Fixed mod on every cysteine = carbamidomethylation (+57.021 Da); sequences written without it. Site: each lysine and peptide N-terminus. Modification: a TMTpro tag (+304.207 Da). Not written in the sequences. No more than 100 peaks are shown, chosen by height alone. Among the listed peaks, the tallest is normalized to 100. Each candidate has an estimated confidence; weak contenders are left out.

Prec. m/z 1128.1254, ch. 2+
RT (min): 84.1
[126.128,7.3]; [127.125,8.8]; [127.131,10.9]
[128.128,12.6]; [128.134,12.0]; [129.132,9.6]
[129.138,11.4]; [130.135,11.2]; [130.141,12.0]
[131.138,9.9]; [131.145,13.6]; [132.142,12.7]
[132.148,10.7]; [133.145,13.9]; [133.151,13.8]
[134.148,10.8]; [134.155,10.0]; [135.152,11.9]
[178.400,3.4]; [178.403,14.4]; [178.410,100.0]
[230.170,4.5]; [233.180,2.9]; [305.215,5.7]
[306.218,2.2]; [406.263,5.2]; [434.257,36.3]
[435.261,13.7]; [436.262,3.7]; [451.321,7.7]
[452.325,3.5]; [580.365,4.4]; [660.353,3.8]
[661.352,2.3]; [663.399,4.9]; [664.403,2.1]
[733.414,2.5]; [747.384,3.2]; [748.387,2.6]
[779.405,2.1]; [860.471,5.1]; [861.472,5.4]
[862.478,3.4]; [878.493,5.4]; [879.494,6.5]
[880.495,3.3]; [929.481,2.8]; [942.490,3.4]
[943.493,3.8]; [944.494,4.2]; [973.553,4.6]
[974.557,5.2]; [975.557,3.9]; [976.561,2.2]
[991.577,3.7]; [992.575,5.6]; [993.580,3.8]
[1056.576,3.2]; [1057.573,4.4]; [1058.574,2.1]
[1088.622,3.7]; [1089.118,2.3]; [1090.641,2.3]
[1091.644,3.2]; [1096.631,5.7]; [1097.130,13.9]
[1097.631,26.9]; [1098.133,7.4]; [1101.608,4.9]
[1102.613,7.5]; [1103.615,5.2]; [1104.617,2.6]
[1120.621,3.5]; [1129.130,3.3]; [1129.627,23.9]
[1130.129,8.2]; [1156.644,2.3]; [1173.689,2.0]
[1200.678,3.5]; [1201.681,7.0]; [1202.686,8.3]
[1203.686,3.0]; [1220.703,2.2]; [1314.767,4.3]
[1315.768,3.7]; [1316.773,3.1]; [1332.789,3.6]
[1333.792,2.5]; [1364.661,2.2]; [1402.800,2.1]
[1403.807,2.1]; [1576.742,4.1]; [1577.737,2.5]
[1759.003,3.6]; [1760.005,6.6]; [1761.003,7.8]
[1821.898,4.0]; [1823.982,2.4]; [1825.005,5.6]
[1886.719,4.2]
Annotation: 126.128 reporter, 127.125 reporter, 127.131 reporter, 128.128 reporter, 128.134 reporter, 129.132 reporter, 129.138 reporter, 130.135 reporter, 130.141 reporter, 131.138 reporter, 131.145 reporter, 132.142 reporter, 132.148 reporter, 133.145 reporter, 133.151 reporter, 134.148 reporter, 134.155 reporter, 135.152 reporter, 305.215 whole tag, 306.218 whole tag 13C, 406.263 a1, 434.257 b1, 435.261 b1 13C, 436.262 b1 13C2, 451.321 y1, 452.325 y1 13C, 580.365 y2, 660.353 b3, 661.352 b3 13C, 663.399 y3-CH4SO, 664.403 y3-CH4SO 13C, 747.384 b4, 748.387 b4 13C, 860.471 b5, 861.472 b5 13C, 862.478 b5 13C2, 878.493 y5-CH4SO, 942.490 y5, 943.493 y5 13C, 944.494 y5 13C2, 973.553 b6, 974.557 b6 13C, 975.557 b6 13C2, 976.561 b6 13C3, 991.577 y6-CH4SO, 1090.641 y7-CH4SO, 1091.644 y7-CH4SO 13C, 1101.608 b7, 1200.678 b8
Best candidate: EPESILQVLSQM[+15.9949]EK [0.99]
Chemical formula: C86[13C]14H169N19[15N]4O32S
Calculated mass: 2254.2376 Da
Error: -0.6 ppm
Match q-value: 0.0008
Source protein: Aspartate aminotransferase, cytoplasmic (GOT1, P17174)
Location: 277-290
Species: Homo sapiens
Neutral mass: 2254.236 Da
Order not shown by the fragments: P2-E3, S10-M12

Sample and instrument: The sample under study is from Homo sapiens. Sample details: strain: HCT116; material: cell lysate; extract: soluble fraction after 48-58 °C heat gradient; multiplexed treatments: water control, O-acetyl-ADP-ribose, ADP-ribose, nicotinamide, NAD, AMP (1 mM each). The enzyme used for digestion was trypsin. Note that the data were acquired on Orbitrap Fusion Lumos with HCD fragmentation.